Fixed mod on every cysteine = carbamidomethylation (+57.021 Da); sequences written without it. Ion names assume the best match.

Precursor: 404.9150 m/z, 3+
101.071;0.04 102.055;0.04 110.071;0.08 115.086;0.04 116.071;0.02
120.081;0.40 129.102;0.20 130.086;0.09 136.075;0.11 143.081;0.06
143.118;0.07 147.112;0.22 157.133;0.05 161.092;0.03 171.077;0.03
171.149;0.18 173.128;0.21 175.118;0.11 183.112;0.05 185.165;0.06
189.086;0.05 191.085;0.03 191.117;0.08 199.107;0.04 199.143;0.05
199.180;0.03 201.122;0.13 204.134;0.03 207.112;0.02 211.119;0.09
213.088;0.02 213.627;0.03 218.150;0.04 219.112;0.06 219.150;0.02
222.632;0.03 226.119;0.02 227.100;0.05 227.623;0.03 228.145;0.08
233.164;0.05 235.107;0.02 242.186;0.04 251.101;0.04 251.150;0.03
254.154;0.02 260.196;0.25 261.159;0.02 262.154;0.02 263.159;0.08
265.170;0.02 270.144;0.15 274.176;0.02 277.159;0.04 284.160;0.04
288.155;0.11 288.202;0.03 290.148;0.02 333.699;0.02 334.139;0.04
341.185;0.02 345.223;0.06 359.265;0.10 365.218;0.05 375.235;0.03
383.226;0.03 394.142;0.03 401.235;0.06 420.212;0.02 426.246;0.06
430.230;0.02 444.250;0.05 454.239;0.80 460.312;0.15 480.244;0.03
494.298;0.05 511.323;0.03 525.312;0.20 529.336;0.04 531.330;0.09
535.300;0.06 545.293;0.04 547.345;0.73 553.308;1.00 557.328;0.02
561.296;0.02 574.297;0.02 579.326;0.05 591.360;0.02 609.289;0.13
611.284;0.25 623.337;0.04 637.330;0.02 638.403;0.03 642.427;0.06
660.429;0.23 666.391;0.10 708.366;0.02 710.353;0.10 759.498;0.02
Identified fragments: 147.11: y1 +K, 260.20: y2 +L, 359.27: y3 +V, 460.31: y4 +T, 547.35: y5 +S, 274.18: y5++, 660.43: y6 +L, 759.50: y7 +V, 228.15: b2 +AR, 454.24: b4 +PE, 227.62: b4++, 553.31: b5 +V, 277.16: b5++, 666.39: b6 +L, 333.70: b6++, 129.10: y1-H2O, 130.09: y1-NH3, 242.19: y2-H2O, 529.34: y5-H2O, 265.17: y5-H2O++, 211.12: b2-NH3, 219.11: b4-NH3++, 535.30: b5-H2O, 426.25: a4, 525.31: a5, 161.09: int. ST-CO, 171.08: int. ST-H2O, 173.13: int. LS-CO, 183.11: int. LS-H2O, 189.09: int. ST, 199.11: int. PE-CO, 201.12: int. LS, 227.10: int. PE, 270.14: int. STV-H2O, 288.16: int. STV, 401.24: int. VLST, 102.06: immonium E
Rank 1: ARPEVLSTVLK (0.99)
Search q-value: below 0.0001

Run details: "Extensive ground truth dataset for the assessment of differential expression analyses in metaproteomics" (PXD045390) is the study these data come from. The proteins had been digested by trypsin. Data were collected with HCD fragmentation on Orbitrap Exploris 480.